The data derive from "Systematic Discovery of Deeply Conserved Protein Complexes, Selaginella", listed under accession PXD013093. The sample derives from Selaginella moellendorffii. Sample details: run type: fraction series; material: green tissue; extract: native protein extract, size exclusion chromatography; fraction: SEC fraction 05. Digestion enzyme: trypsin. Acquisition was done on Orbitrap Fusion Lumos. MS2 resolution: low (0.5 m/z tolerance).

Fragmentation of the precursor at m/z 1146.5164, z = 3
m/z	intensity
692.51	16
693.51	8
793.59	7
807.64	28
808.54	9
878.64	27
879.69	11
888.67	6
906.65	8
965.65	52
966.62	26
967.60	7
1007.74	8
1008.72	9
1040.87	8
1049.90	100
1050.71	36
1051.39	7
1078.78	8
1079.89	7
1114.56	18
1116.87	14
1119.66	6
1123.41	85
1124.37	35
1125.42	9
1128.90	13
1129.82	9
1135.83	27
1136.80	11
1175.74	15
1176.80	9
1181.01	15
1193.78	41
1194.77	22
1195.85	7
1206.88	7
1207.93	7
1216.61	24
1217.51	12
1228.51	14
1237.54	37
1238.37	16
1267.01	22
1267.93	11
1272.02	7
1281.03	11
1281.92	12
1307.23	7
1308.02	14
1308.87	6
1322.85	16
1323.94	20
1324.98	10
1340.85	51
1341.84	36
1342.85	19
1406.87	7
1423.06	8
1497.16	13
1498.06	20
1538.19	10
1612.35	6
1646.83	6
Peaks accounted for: y6 692.51 | y7 807.64 | y8 878.64 | y9 965.65 | y10 1078.78 | y11 1135.83 | y12 1206.88 | y20²⁺ 1049.90 | y21²⁺ 1123.41 | y24²⁺ 1267.01 | y28²⁺ 1497.16 | b7 793.59 | b8 906.65 | b9 1007.74 | b11 1193.78 | b12 1340.85 | b18²⁺ 1008.72 | b20²⁺ 1116.87 | b23²⁺ 1237.54 | b24²⁺ 1281.03 | y20-H2O²⁺ 1040.87 | b8-H2O 888.67 | b11-H2O 1175.74 | b12-H2O 1322.85 | b24-H2O²⁺ 1272.02 | b25-H2O²⁺ 1307.23 | y6+i 693.51 | y7+i 808.54 | y8+i 879.69 | y9+i 966.62 | y10+i 1079.89 | y11+i 1136.80 | b11-H2O+i 1176.80 | b11+i 1194.77 | b12+i 1341.84
Rank 1: SEQTPSYLTGEFPGDYGWDTAGLSADPETFAK - 0.90
Modified residues: none
Theoretical neutral mass: 3436.5259 Da
Precursor error: +0.4 ppm
Backbone bonds with an ion: 14 of 31
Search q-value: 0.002
Organism: Selaginella moellendorffii
Observed mass: 3436.527 Da
Specificity: one end was not made by the enzyme
Order not fixed by the main ion series: S1-T4, P5-Y7, G10-E11, P13-W18, D19-T20, P27-K32